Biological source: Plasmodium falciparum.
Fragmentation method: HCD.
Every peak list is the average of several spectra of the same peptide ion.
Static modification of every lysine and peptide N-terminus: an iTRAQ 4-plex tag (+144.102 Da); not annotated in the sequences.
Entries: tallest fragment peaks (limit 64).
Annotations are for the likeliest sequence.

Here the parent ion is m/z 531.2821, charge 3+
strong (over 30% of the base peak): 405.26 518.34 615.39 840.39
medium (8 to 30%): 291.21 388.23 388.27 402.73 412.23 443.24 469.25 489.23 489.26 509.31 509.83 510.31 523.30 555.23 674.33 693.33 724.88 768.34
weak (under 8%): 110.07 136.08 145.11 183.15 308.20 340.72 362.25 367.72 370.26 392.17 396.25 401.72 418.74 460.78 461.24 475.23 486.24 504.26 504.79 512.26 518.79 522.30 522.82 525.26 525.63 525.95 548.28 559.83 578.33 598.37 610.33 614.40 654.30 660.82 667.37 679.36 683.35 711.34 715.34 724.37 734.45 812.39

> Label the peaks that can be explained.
[(291.21, "y1 +K"), (405.26, "y2 +N"), (518.34, "y3 +L"), (615.39, "y4 +P"), (308.20, "y4^2"), (461.24, "b3 +TNT"), (548.28, "b4 +S"), (711.34, "b5 +Y"), (840.39, "b6 +E"), (489.23, "b7^2 +H"), (388.23, "y2-NH3"), (598.37, "y4-NH3"), (443.24, "b3-H2O"), (693.33, "b5-H2O"), (683.35, "a5"), (812.39, "a6"), (110.07, "immonium H"), (136.08, "immonium Y"), (145.11, "cleaved tag")]

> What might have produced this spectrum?
- TNTSYEHPLNK | 0.99

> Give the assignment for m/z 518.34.
The annotation at m/z 518.34 is y3, which stands for the last 3 residues (LNK), charge 1+.

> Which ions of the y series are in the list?
y1, y2, y3 and y4.

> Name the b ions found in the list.
b3, b4, b5, b6 and b7.